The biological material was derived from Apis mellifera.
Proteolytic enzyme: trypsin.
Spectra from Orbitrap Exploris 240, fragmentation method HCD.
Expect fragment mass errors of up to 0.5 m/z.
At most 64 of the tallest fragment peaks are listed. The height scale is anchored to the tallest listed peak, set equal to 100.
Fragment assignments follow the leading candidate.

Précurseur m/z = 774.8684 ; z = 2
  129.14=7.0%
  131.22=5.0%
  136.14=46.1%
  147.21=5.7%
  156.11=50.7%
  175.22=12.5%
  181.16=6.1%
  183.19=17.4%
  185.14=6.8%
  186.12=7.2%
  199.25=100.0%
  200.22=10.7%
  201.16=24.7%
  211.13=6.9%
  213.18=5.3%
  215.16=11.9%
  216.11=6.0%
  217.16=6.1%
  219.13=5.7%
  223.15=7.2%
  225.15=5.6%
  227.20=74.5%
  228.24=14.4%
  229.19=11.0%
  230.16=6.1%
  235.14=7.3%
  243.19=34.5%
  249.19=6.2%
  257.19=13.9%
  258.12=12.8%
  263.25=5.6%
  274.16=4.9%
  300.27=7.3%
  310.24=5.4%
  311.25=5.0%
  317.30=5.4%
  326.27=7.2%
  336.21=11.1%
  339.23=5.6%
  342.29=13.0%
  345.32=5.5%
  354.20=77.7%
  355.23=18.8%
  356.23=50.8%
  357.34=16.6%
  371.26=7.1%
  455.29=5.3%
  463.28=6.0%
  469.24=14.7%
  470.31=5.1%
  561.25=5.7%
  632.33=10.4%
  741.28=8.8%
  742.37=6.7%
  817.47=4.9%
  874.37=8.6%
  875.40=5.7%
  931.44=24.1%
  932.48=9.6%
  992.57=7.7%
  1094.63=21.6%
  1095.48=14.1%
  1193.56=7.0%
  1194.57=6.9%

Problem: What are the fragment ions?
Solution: 156.11: y1, 257.19: y2, 354.20: y3, 469.24: y4, 632.33: y5, 817.47: y7, 874.37: y8, 931.44: y9, 1094.63: y10, 1193.56: y11, 227.20: b2, 356.23: b3, 455.29: b4, 336.21: y3-H2O, 339.23: b3-NH3, 199.25: a2, 136.14: imm(Y), 355.23: y3 isotope, 357.34: b3 isotope, 470.31: y4 isotope, 875.40: y8 isotope, 932.48: y9 isotope, 1095.48: y10 isotope

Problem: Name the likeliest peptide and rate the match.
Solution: ILEVYGGGQYDPTH - 99%

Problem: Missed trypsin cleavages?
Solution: No site was missed.

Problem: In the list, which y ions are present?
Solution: y1, y2, y3, y4, y5, y7, y8, y9, y10 and y11.

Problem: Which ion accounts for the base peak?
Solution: The ion a2 accounts for m/z 199.25: the first 2 residues (IL), charge 1+, minus CO.